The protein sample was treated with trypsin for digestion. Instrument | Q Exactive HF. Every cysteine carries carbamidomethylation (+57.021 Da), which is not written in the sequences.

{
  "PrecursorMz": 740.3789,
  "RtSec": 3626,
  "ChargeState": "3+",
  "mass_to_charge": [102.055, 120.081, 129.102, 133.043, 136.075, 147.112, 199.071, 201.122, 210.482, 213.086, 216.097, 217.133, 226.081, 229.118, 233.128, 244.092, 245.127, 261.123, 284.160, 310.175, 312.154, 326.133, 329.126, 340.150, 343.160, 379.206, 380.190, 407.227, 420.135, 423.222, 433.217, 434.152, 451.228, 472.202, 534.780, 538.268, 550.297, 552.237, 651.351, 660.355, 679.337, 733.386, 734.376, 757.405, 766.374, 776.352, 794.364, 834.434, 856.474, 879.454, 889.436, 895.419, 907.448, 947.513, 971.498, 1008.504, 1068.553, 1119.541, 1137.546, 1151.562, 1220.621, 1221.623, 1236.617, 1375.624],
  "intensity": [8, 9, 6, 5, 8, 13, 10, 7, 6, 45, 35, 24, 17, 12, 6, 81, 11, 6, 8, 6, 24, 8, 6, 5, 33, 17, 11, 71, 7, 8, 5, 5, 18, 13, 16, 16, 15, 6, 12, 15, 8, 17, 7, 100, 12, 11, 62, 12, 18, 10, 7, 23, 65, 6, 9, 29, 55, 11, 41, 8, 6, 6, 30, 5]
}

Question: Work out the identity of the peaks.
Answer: 147.112 y1 +K, 660.355 y6, 757.405 y7 +P, 379.206 y7++, 856.474 y8 +V, 971.498 y9 +D, 1068.553 y10 +P, 534.780 y10++, 380.190 b3 +ELH, 451.228 b4 +A, 550.297 b5 +V, 679.337 b6 +E, 794.364 b7 +D, 907.448 b8 +I, 1151.562 b10 +PF, 129.102 y1-H2O, 433.217 b4-H2O, 776.352 b7-H2O, 889.436 b8-H2O, 102.055 a1, 766.374 a7, 879.454 a8, 734.376 p-H2O+++, 312.154 int PDV, 423.222 int VPPE, 120.081 immonium F

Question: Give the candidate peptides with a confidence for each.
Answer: ELHAVEDIPFPDVPPEVTSK (0.99)

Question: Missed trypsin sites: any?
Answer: Count: 0.